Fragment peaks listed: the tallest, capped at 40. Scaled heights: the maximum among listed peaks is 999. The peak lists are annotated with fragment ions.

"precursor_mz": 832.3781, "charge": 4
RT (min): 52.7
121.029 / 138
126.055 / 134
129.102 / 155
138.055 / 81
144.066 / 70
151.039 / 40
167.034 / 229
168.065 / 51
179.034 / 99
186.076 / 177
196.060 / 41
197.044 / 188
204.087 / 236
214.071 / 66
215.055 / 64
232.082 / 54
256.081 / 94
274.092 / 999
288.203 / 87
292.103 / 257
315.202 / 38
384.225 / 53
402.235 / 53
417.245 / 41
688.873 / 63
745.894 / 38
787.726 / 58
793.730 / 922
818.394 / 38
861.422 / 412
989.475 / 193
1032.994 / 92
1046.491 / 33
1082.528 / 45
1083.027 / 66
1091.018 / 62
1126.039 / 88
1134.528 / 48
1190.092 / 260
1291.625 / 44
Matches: no confident match
Measured neutral mass: 3325.483 Da

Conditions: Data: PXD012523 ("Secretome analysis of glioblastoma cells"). The sample analysed here came from Homo sapiens. The sample: strain: LN308 glioblastoma cell line; material: conditioned medium (secretome); medium: serum-free DMEM; extract: ethanol-precipitated proteins, tryptic digest. Digestion was done with trypsin. Measured on Q Exactive (HCD).